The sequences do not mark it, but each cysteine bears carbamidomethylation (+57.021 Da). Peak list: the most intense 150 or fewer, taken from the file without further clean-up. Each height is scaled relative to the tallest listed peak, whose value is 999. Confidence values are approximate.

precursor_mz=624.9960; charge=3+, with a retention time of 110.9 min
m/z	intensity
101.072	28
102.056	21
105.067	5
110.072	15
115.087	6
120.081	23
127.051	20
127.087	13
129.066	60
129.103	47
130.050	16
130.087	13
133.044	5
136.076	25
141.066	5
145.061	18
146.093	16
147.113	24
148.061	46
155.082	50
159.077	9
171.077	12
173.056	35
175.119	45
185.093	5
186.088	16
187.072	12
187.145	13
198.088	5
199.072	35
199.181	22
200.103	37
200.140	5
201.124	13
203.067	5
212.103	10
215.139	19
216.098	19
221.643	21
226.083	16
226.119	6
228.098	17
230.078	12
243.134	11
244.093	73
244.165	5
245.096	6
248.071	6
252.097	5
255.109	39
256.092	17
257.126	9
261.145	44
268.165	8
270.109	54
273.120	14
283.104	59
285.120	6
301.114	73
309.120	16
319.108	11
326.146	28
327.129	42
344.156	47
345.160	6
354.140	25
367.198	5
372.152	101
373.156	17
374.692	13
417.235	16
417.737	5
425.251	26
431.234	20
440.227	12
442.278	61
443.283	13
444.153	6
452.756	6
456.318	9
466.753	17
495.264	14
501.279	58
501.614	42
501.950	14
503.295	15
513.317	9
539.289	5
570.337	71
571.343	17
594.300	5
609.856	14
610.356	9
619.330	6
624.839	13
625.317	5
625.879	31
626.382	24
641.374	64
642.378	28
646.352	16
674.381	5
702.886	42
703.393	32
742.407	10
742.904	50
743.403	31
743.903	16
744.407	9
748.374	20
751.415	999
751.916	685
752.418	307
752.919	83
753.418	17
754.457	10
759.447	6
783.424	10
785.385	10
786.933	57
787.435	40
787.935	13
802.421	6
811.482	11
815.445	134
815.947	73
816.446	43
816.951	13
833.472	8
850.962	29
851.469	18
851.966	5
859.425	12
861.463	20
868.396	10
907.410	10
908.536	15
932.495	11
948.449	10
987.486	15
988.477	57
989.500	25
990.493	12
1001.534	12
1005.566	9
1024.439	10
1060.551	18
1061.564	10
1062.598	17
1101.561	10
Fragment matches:
m/z 101.072: internal-AG-CO
m/z 102.056: immonium E
m/z 127.087: internal-PG-CO
m/z 129.066: internal-AG
m/z 145.061: a_2
m/z 155.082: internal-PG
m/z 159.077: internal-DA-CO
m/z 173.056: b_2
m/z 175.119: y_1
m/z 187.072: internal-DA
m/z 200.103: internal-AGA
m/z 216.098: a_3
m/z 221.643: y_4++
m/z 226.083: b_3-H2O
m/z 226.119: internal-GAP
m/z 244.093: b_3
m/z 245.096: b_3 M+1
m/z 268.165: internal-PGL
m/z 273.120: a_4
m/z 283.104: b_4-H2O
m/z 301.114: b_4
m/z 344.156: a_5
m/z 345.160: a_5 M+1
m/z 354.140: b_5-H2O
m/z 372.152: b_5
m/z 373.156: b_5 M+1
m/z 425.251: y_4-NH3
m/z 440.227: internal-PGER
m/z 442.278: y_4
m/z 443.283: y_4 M+1
m/z 503.295: y_11++
m/z 513.317: y_5
m/z 570.337: y_6
m/z 571.343: y_6 M+1
m/z 594.300: internal-PGERGP
m/z 609.856: y_13++
m/z 610.356: y_13++ M+1
m/z 641.374: y_7
m/z 642.378: y_7 M+1
m/z 674.381: y_14++
m/z 702.886: y_15++
m/z 703.393: y_15++ M+1
m/z 742.407: y_16-H2O++
m/z 742.904: y_16-NH3++
m/z 743.403: y_16-NH3++ M+1
m/z 743.903: y_16-NH3++ M+2
m/z 744.407: y_16-NH3++ M+3
m/z 751.415: y_16++
m/z 751.916: y_16++ M+1
m/z 752.418: y_16++ M+2
m/z 752.919: y_16++ M+3
m/z 754.457: y_8
m/z 786.933: y_17++
m/z 787.435: y_17++ M+1
m/z 787.935: y_17++ M+2
m/z 811.482: y_9
m/z 815.445: y_18++
m/z 815.947: y_18++ M+1
m/z 816.446: y_18++ M+2
m/z 816.951: y_18++ M+3
m/z 850.962: y_19++
m/z 851.469: y_19++ M+1
m/z 851.966: y_19++ M+2
m/z 868.396: b_10
m/z 908.536: y_10
m/z 1062.598: y_12
Possible identities:
#1 GDAGAPGERGPPGLAGAPGLR (confidence 99%)
Calculated monoisotopic mass: 1871.9602 Da | Error: +3.2 ppm | Bond coverage: 17 of 20 | Protein: Collagen alpha-1(III) chain (COL3A1, P02461) | Species: Homo sapiens | Residues whose order the peaks leave open: G1-D2, P18-L20

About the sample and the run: Organism(s): Homo sapiens. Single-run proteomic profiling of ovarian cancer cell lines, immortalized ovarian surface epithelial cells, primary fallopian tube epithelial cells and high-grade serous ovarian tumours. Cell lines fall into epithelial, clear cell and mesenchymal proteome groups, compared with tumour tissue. Sample conditions: material: cell line; strain: TOV112D. The protease here was trypsin. The data were collected using HCD fragmentation.